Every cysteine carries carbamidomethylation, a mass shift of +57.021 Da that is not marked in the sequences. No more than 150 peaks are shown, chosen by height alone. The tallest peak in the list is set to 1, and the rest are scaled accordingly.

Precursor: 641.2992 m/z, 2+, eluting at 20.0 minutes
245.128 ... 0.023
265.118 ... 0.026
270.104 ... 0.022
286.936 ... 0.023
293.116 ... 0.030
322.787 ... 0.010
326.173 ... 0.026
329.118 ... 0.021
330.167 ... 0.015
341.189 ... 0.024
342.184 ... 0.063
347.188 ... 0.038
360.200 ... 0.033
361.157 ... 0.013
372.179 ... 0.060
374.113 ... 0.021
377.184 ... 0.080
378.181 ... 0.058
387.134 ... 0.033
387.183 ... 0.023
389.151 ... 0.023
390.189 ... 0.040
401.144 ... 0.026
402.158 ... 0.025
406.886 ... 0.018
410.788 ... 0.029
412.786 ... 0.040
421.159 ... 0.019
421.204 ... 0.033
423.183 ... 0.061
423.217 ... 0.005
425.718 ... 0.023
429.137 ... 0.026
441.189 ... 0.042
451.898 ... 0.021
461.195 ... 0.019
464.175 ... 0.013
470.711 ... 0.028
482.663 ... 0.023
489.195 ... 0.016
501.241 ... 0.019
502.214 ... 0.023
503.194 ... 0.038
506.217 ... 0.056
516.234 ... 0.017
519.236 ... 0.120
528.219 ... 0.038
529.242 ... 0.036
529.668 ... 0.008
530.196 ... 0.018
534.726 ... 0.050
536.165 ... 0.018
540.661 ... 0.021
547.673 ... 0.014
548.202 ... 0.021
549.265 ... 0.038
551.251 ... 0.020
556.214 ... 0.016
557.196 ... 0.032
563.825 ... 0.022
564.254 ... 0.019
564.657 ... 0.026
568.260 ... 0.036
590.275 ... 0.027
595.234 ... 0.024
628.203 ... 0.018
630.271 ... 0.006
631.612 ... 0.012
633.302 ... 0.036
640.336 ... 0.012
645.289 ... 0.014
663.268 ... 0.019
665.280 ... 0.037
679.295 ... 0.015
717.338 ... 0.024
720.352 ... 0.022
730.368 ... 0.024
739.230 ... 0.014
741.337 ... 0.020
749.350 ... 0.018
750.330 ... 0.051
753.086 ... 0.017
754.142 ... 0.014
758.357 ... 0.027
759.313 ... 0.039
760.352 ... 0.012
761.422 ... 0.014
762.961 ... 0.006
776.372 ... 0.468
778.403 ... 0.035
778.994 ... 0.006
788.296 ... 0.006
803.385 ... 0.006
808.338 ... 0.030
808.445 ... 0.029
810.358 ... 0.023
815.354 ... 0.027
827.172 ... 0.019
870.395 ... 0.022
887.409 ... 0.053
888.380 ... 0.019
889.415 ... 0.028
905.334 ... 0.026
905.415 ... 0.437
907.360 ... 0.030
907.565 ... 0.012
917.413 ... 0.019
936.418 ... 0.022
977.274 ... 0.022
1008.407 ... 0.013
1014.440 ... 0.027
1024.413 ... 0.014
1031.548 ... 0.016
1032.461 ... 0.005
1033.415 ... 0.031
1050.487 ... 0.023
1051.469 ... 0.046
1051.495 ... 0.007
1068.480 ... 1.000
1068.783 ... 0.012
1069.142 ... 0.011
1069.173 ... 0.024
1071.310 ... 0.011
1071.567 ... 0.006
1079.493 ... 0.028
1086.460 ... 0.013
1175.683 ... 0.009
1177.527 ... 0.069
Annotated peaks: y3 (390.189); y4 (519.236); y7 (776.372); y8 (905.415); y9 (1068.480); b3 (377.184); b4 (506.217); y3-H2O (372.179); y4-NH3 (502.214); y7-H2O (758.357); y8-H2O (887.409); y8-NH3 (888.380); b4-NH3 (489.195); int. EGSI (387.183)
Potential peptides:
1) NVYEGSIEENK 90%
PTMs: none
Molecular formula: C54H84N14O22
Share of listed intensity explained: 47%
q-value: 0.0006
Measured neutral mass: 1280.584 Da
Residues the ladder does not order: N1-V2, G5-I7, E9-K11

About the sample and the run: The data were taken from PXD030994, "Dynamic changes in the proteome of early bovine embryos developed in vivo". Derived from Bos taurus. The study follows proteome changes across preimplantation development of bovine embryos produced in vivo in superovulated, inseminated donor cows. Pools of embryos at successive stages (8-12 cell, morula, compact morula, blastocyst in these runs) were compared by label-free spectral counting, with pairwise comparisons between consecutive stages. Embryo pools lysed, reduced, alkylated and Trypsin/LysC digested with PreOmics iST kit; one embryo-equivalent (~300 ng) on Aurora C18 nanoLC column, 120 min gradient, timsTOF Pro DDA-PASEF; spectral counting quantification. Experimental condition: strain: Holstein (donor dams); material: pooled embryos; setting: developed in vivo; time: blastocyst. The proteins were cleaved with trypsin. MS/MS acquired on timsTOF Pro.